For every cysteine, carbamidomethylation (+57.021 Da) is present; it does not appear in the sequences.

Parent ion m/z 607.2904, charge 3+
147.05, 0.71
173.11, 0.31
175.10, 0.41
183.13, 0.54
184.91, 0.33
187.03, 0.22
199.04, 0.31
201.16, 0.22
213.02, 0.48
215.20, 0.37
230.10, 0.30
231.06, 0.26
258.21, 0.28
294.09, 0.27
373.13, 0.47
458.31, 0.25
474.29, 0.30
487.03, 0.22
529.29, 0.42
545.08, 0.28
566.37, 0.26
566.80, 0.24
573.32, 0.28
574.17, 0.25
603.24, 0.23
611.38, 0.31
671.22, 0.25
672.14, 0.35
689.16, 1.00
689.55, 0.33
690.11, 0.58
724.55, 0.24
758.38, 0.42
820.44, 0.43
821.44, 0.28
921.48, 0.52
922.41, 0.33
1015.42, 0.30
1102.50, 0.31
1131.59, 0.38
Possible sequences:
  CPDNSDPLTSMKDVLK (99%)
Modified residues: only the fixed ones
Formula: C75H126N20O28S2
Theoretical neutral mass: 1818.8492 Da
Intensity explained: 46%
Cleavages seen: 8 of 15
Organism: Homo sapiens
Measured neutral mass: 1818.849 Da
Fragment assignments:
| m/z | ion |
|---|---|
| 147.05 | y1 |
| 187.03 | b3++ |
| 230.10 | a2 |
| 258.21 | b2 |
| 373.13 | b3 |
| 474.29 | y4 |
| 487.03 | b4 |
| 566.37 | y10++ |
| 671.22 | b6-H2O |
| 672.14 | b6-NH3 |
| 689.16 | b6 |
| 724.55 | y13++ |
| 820.44 | y7 |
| 821.44 | y7 iso1 |
| 921.48 | y8 |
| 922.41 | y8 iso1 |
| 1131.59 | y10 |

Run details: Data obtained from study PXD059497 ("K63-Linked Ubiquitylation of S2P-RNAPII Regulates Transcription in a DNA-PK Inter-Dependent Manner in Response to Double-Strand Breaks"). Organism of origin: Homo sapiens. Conditions of this sample: strain: U2OS; material: cell lysate immunoprecipitate; treatment: neocarzinostatin; time: 30 min; antibody: S2P-RNAPII; extract: immunoprecipitation, on-bead digestion. Digestion: trypsin. Spectra were acquired by HCD fragmentation; the instrument was Orbitrap Fusion Lumos. Low-resolution MS/MS; allow 0.5 m/z on fragment masses.